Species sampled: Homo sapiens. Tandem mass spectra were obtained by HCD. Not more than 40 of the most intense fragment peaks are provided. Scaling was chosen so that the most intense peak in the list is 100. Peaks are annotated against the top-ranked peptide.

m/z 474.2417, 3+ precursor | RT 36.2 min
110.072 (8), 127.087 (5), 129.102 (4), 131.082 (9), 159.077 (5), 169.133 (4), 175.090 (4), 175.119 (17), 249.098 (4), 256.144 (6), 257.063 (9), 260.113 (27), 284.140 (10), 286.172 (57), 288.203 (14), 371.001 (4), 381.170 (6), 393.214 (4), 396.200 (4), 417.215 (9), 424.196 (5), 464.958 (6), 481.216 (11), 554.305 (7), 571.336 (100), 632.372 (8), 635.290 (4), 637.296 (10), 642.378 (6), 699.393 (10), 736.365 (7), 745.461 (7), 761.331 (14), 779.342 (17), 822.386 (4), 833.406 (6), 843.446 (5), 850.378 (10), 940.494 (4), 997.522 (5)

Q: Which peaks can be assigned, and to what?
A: 110.072 [H immonium] | 131.082 [a2] | 159.077 [b2] | 175.119 [y1] | 256.144 [PW-CO internal] | 284.140 [PW internal] | 286.172 [y4 2+] | 288.203 [y2] | 381.170 [b9-H2O 2+] | 396.200 [a4] | 424.196 [b4] | 481.216 [b5] | 554.305 [y4-NH3] | 571.336 [y4] | 635.290 [b7] | 642.378 [y5] | 699.393 [y6] | 761.331 [b9-H2O] | 779.342 [b9] | 822.386 [a10] | 843.446 [y8] | 850.378 [b10] | 940.494 [y9] | 997.522 [y10]

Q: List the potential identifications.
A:
- SAQHGPGSGAPWLR: 99%

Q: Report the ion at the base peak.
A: m/z 571.336 represents y4, namely the last 4 residues (PWLR), charge 1+.

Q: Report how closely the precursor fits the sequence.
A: We calculate m/z 474.2409, so the error is +1.8 ppm.

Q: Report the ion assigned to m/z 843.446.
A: m/z 843.446 is labelled y8, which refers to the last 8 residues (GSGAPWLR), charge 1+.

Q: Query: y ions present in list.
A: y1, y2, y4, y5, y6, y8, y9 and y10.